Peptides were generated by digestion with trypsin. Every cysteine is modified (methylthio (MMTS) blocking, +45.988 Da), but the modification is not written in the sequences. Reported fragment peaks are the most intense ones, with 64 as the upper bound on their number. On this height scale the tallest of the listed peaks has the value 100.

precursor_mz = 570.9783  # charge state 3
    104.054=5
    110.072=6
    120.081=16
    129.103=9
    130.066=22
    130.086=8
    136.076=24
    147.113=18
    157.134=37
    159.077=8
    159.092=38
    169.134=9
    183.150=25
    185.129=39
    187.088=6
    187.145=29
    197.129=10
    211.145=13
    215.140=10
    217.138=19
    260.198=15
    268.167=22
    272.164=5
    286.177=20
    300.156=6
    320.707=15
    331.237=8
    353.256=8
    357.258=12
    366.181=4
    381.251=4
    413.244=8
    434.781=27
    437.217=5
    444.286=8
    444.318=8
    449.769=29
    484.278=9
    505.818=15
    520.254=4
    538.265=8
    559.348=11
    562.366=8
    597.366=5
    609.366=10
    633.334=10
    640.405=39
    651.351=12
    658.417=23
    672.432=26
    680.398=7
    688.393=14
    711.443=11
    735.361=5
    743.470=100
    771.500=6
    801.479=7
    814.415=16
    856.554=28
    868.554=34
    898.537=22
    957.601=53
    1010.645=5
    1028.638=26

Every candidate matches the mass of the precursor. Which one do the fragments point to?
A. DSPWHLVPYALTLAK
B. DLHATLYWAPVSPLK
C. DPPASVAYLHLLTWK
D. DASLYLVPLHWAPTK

The answer is B.

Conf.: high
Peak identities: 110.072 imm. H, 129.103 y1-H2O, 130.086 y1-NH3, 136.076 imm. Y, 147.113 y1, 159.092 imm. W, 260.198 y2, 268.167 int APV, 320.707 y6^2, 366.181 b3, 437.217 b4, 444.286 y4, 520.254 b5-H2O, 538.265 b5, 633.334 b6-H2O, 640.405 y6, 651.351 b6, 711.443 y7, 814.415 b7
Likely interfering peptide: IATIALDIALK/2 at m/z 571.36, with 185.129 b2, 286.177 b3, 331.237 y3, 444.318 y4, 559.348 y5, 672.432 y6, 743.470 y7, 856.554 y8, 957.601 y9, 1028.638 y10